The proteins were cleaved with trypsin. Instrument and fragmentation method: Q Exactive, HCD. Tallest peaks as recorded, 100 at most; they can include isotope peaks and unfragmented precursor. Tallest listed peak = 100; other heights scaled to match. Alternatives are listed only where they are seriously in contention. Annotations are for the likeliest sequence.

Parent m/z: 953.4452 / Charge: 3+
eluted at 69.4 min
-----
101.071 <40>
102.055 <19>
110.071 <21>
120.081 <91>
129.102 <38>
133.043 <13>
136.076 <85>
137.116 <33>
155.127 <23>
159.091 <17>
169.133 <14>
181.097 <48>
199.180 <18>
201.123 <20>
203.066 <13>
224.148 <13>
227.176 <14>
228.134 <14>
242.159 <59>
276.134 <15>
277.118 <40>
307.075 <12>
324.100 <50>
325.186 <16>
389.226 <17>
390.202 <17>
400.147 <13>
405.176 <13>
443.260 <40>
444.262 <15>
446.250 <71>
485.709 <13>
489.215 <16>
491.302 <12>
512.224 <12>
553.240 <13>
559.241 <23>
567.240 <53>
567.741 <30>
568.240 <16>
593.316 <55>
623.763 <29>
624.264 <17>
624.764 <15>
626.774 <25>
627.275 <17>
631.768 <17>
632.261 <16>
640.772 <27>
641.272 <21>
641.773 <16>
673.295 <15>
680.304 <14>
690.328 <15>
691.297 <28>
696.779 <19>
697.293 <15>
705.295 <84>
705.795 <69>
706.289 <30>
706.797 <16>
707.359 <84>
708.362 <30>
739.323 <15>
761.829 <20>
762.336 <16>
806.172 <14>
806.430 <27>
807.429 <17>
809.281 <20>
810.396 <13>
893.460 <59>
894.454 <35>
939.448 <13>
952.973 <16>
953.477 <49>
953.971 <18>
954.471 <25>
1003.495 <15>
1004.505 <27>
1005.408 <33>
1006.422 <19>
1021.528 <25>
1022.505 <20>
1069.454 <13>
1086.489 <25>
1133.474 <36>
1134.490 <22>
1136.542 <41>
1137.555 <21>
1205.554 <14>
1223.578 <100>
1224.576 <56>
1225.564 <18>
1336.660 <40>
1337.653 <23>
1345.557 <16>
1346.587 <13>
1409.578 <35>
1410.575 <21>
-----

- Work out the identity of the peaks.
  y1 at 155.127 | y2 at 242.159 | y3 at 389.226 | y4 at 446.250 | y5 at 593.316 | y6 at 707.359 | y7 at 806.430 | y8 at 893.460 | y9 at 1021.528 | y10 at 1136.542 | y11 at 1223.578 | y12 at 1336.660 | b2 at 324.100 | b6 at 809.281 | b8 at 1005.408 | b9 at 1133.474 | b9++ at 567.240 | b10++ at 640.772 | b11 at 1409.578 | b11++ at 705.295 | b12++ at 761.829 | y1-H2O at 137.116 | y2-H2O at 224.148 | y6-NH3 at 690.328 | y9-H2O at 1003.495 | y9-NH3 at 1004.505 | y11-H2O at 1205.554 | b10-H2O++ at 631.768 | b10-NH3++ at 632.261 | b11-NH3++ at 696.779 | internal IL-CO at 199.180 | internal LS at 201.123 | internal SD at 203.066 | internal IL at 227.176 | internal VQ at 228.134 | internal QF at 276.134 | internal FE at 277.118 | internal PVQ at 325.186 | internal FEI at 390.202 | internal QFE at 405.176 | immonium Q at 101.071 | immonium E at 102.055 | immonium F at 120.081 | immonium C(cam) at 133.043 | immonium Y at 136.076 | b9++ 13C at 567.741 | b9++ 13C2 at 568.240 | b10++ 13C at 641.272 | b10++ 13C2 at 641.773 | b11++ 13C at 705.795 | y6 13C at 708.362 | b12++ 13C at 762.336 | y7 13C at 807.429 | y10 13C at 1137.555 | y11 13C at 1224.576 | y12 13C at 1337.653 | b11 13C at 1410.575

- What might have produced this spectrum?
  YC[Carbamidomethyl]M[Oxidation]GDR[Label:13C(6)15N(4)]PVQFEILSDQSVNFGFSK[Label:13C(6)15N(2)] (99%)

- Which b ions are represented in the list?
  b2, b6, b8, b9, b10, b11 and b12.

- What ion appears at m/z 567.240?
  m/z 567.240 = b9++; the first 9 residues (YCMGDRPVQ), charge 2+.

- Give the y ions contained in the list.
  y1, y2, y3, y4, y5, y6, y7, y8, y9, y10, y11 and y12.